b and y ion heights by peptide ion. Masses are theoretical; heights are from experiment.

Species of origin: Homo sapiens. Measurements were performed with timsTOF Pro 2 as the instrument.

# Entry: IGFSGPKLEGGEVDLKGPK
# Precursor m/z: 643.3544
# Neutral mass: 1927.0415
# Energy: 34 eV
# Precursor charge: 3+
m/z  Intensität  Zuordnung
244.166  0.21  y2
301.187  0.51  y3
318.181  0.26  b3
405.213  0.35  b4
429.282  0.54  y4
443.256  0.26  y8²⁺
471.766  0.29  y9²⁺
500.277  0.27  y10²⁺
542.366  0.46  y5
559.287  0.10  b6
564.798  0.59  y11²⁺
657.393  0.10  y6
687.382  0.22  b7
733.914  0.20  y14²⁺
756.461  0.38  y7
762.425  0.11  y15²⁺
805.941  0.55  y16²⁺
879.475  0.22  y17²⁺
885.504  0.10  y8
891.475  0.20  b18²⁺
907.986  1.00  y18²⁺
929.509  0.44  b9
942.525  0.10  y9
999.547  0.29  y10
1043.552  0.45  b11
1128.589  0.23  y11
1172.595  0.10  b12
1241.674  0.11  y12
1386.690  0.12  b14
//

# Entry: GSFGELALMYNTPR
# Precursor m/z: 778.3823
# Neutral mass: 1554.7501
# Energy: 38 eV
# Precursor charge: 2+
m/z  Intensität  Zuordnung
292.129  0.38  b3
349.151  0.45  b4
487.262  0.48  y4
591.277  1.00  b6
781.366  0.84  y6
894.450  0.73  y7
965.487  0.46  y8
1078.571  0.86  y9
1264.635  0.18  y11
//

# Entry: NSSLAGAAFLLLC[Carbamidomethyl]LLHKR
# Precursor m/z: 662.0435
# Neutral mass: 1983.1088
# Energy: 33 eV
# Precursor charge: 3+
m/z  Intensität  Zuordnung
303.214  0.15  y2
440.273  0.62  y3
473.235  0.36  b5
526.823  0.70  y8²⁺
553.357  0.41  y4
656.900  0.44  y10²⁺
666.441  0.80  y5
692.418  0.41  y11²⁺
727.937  0.38  y12²⁺
756.448  0.65  y13²⁺
791.966  0.21  y14²⁺
826.472  0.88  y6
892.024  0.42  y16²⁺
939.556  1.00  y7
1052.640  0.33  y8
1165.724  0.15  y9
1312.792  0.35  y10
1383.829  0.33  y11
//

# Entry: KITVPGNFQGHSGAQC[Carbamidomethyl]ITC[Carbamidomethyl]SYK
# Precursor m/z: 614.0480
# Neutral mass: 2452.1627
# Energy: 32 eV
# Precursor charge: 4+
m/z  Intensität  Zuordnung
310.176  0.06  y2
343.234  0.20  b3
397.208  0.25  y3
442.302  0.06  b4
466.204  0.24  y7²⁺
539.355  0.13  b5
557.239  0.25  y4
596.377  0.12  b6
658.286  1.00  y5
697.862  0.16  b14²⁺
706.308  0.18  y12²⁺
710.420  0.18  b7
761.892  0.12  b15²⁺
771.371  0.42  y6
857.488  0.08  b8
931.401  0.19  y7
1323.680  0.25  b13
1522.776  0.12  b15
//

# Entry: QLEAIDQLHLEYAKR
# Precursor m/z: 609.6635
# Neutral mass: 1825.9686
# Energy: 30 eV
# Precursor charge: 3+
m/z  Intensität  Zuordnung
371.193  0.63  b3
442.230  0.81  b4
458.754  0.65  y7²⁺
515.296  0.75  y8²⁺
537.314  0.36  y4
579.325  1.00  y9²⁺
636.838  0.63  y10²⁺
666.357  0.57  y5
693.380  0.56  y11²⁺
728.899  0.48  y12²⁺
779.441  0.90  y6
793.420  0.43  y13²⁺
849.962  0.32  y14²⁺
916.500  0.71  y7
1029.584  0.16  y8
1157.643  0.62  y9
1272.670  0.89  y10
//

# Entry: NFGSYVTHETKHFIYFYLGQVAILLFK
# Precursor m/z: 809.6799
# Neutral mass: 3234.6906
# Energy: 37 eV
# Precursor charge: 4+
m/z  Intensität  Zuordnung
262.119  0.65  b2
294.181  0.36  y2
319.140  0.21  b3
406.172  0.25  b4
407.265  0.43  y3
466.302  0.12  y8²⁺
520.349  0.51  y4
633.433  0.63  y5
668.304  0.21  b6
701.331  0.79  b12²⁺
704.471  0.99  y6
774.865  0.97  b13²⁺
803.539  0.21  y7
912.939  0.40  b15²⁺
931.598  0.35  y8
986.473  0.25  b16²⁺
988.619  0.30  y9
1035.453  0.20  b9
1068.005  1.00  b17²⁺
1101.703  0.19  y10
1124.547  0.26  b18²⁺
1136.501  0.10  b10
1153.057  0.47  b19²⁺
1165.651  0.12  y19²⁺
1217.087  0.60  b20²⁺
1264.596  0.21  b11
1264.766  0.36  y11
1302.140  0.45  b22²⁺
//

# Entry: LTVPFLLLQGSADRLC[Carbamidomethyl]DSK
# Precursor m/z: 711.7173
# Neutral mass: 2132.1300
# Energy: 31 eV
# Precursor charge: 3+
m/z  Intensität  Zuordnung
618.786  0.34  y11²⁺
731.870  0.44  y13²⁺
788.412  0.55  y14²⁺
861.946  0.52  y15²⁺
910.472  1.00  y16²⁺
960.006  0.68  y17²⁺
1010.530  0.24  y18²⁺
//

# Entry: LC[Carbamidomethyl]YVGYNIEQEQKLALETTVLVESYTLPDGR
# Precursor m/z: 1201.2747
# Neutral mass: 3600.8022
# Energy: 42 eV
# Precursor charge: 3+
m/z  Intensität  Zuordnung
232.140  0.52  y2
444.220  0.94  y4
557.304  0.23  y5
658.352  0.46  y6
756.339  0.43  b6
821.415  0.44  y7
908.447  0.40  y8
961.988  0.24  b16²⁺
1037.490  1.00  y9
1077.033  0.25  b18²⁺
1136.558  0.33  y10
1233.633  0.11  b21²⁺
1249.642  0.25  y11
1283.167  0.70  b22²⁺
1347.688  0.24  b23²⁺
1366.721  0.31  y24²⁺
1391.204  0.44  b24²⁺
1449.758  0.31  y13
1523.260  0.42  b26²⁺
1533.785  0.22  y27²⁺
1550.806  0.11  y14
1579.802  0.52  b27²⁺
//

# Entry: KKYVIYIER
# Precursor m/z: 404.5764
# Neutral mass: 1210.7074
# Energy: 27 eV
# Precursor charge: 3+
m/z  Intensität  Zuordnung
257.197  0.27  b2
304.162  0.53  y2
417.246  0.75  y3
420.261  0.48  b3
519.329  0.07  b4
580.309  1.00  y4
632.413  0.32  b5
693.393  0.15  y5
//

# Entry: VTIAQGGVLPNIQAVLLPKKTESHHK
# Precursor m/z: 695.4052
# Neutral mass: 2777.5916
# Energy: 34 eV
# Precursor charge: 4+
m/z  Intensität  Zuordnung
201.123  0.34  b2
284.172  0.68  y2
314.207  0.45  b3
385.245  0.34  b4
433.728  0.81  y7²⁺
508.263  0.16  y4
513.303  0.45  b5
546.301  0.76  y9²⁺
570.325  0.81  b6
602.844  0.64  y10²⁺
627.346  0.28  b7
659.385  1.00  y11²⁺
708.920  0.81  y12²⁺
726.414  0.30  b8
738.353  0.14  y6
744.438  0.55  y13²⁺
808.468  0.30  y14²⁺
839.499  0.32  b9
865.010  0.69  y15²⁺
866.448  0.64  y7
922.031  0.28  y16²⁺
970.557  0.59  y17²⁺
994.543  0.30  y8
1027.099  0.69  y18²⁺
1050.594  0.18  b11
1091.596  0.31  y9
1133.655  0.39  y21²⁺
1204.680  0.47  y10
1317.764  0.36  y11
1416.832  0.15  y12
1487.869  0.15  y13
//

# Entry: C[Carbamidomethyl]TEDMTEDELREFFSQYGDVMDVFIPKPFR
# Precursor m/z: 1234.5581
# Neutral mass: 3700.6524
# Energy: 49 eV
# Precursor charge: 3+
m/z  Intensität  Zuordnung
506.155  0.15  b4
547.335  0.62  y4
625.342  0.40  y10²⁺
644.388  0.34  y5
757.472  0.15  y6
904.540  0.38  y7
945.880  1.00  b15²⁺
1003.609  0.16  y8
1118.636  0.62  y9
1226.999  0.74  b20²⁺
1239.617  0.18  y20²⁺
1348.745  0.32  y11
1399.567  0.31  b23²⁺
1463.771  0.16  y12
1473.101  0.85  b24²⁺
1533.239  0.54  y25²⁺
//